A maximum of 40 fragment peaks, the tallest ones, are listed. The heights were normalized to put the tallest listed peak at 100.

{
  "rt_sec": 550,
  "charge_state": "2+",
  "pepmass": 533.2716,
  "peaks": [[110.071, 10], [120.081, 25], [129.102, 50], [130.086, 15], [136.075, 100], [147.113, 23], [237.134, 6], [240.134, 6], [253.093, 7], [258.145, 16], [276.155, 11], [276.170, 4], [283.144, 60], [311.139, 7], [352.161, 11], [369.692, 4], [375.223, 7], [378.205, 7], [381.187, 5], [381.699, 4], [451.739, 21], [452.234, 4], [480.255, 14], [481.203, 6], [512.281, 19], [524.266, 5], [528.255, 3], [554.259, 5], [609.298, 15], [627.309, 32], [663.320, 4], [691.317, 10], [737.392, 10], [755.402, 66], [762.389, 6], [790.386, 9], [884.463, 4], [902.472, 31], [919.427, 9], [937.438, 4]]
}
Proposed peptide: YFKDHVEK, probability 0.99
PTMs: none; Formula: C50H72N12O14; Intensity explained: 97%; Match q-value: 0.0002; Protein: Kelch-like protein 41 (KLHL41, O60662); Organism: Homo sapiens; Measured neutral mass: 1064.529 Da; Order taken from the database: none
Peak labels:
110.07  immonium H
120.08  immonium F
129.10  y1-H2O
130.09  y1-NH3
136.08  immonium Y
147.11  y1
237.13  int(HV)
253.09  int(DH)
258.15  y2-H2O
276.16  y2
276.17  int(FK)
283.14  a2
311.14  b2
352.16  int(DHV)
369.69  y6-NH3++
375.22  y3
378.21  y6++
381.19  int(KDH)
451.74  y7++
480.26  int(KDHV)
481.20  int(DHVE)
512.28  y4
524.27  precursor-H2O++
528.26  int(FKDH)
554.26  b4
609.30  y5-H2O
627.31  y5
663.32  a5
691.32  b5
737.39  y6-H2O
755.40  y6
762.39  a6
790.39  b6
884.46  y7-H2O
902.47  y7
919.43  b7

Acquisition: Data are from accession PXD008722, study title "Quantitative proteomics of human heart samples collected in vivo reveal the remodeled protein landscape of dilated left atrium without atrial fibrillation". organism=Homo sapiens. Tissue homogenized, TCA precipitated, reduced/alkylated, Lys-C/trypsin in-solution digest, C18 SepPak desalting, high-pH reversed-phase prefractionation into 12 fractions; nano-LC C18 1 h gradient, Q Exactive HF, positive ESI, data-dependent Top12 HCD. Recorded for this sample: material: right atrium biopsy; clinical group: mitral valve regurgitation; fraction: 11. The proteins were cleaved with trypsin. Fragmentation | HCD.